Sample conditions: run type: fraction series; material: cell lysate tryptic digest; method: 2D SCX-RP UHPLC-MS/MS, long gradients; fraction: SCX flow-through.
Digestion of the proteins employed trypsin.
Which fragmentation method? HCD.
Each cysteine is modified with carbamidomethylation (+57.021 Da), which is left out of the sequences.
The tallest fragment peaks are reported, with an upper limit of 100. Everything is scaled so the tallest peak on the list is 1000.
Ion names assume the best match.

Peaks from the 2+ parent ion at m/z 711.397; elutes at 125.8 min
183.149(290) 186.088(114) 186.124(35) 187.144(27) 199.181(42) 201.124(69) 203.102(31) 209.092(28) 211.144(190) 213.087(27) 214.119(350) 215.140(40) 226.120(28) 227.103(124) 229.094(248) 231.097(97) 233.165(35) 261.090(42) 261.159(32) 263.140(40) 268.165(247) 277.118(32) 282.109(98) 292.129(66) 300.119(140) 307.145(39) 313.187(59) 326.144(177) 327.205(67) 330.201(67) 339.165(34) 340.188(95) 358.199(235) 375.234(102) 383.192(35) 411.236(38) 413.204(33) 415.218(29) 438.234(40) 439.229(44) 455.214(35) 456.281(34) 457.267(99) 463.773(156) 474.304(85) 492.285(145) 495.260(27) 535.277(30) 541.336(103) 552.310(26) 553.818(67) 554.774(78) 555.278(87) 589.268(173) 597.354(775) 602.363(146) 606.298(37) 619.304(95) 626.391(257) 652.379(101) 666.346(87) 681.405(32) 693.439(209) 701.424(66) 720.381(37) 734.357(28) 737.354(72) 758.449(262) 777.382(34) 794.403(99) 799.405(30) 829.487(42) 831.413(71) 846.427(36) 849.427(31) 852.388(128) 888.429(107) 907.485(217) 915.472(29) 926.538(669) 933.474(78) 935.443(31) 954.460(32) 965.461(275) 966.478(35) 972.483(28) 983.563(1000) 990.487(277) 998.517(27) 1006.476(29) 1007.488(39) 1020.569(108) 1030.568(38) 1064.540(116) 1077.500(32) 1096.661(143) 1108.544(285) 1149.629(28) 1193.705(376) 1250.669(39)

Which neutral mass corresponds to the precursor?
The neutral mass is 1420.779 Da, from (m/z − 1.00728) × 2.

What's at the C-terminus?
R, that is, arginine.

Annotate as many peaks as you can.
375.234 y3 | 474.304 y4 | 602.363 y5 | 701.424 y6 | 758.449 y7 | 829.487 y8 | 926.538 y9 | 463.773 y9²⁺ | 983.563 y10 | 492.285 y10²⁺ | 1096.661 y11 | 1193.705 y12 | 597.354 y12²⁺ | 229.094 b2 | 326.144 b3 | 439.229 b4 | 652.379 y13-H2O²⁺ | 411.236 a4 | 226.120 int GPA | 268.165 int PLG | 327.205 int VQV | 552.310 int PAGVQV

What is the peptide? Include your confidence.
(carb)-GQPLGPAGVQVSLR - 99%

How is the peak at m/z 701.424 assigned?
The annotation at m/z 701.424 is y6, which stands for the last 6 residues (VQVSLR), charge 1+.

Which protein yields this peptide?
BOS complex subunit NOMO1 (NOMO1, Q15155), residues 139 to 152 (shared; other genes: 2).

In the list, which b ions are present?
b2, b3 and b4.

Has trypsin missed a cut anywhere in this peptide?
None.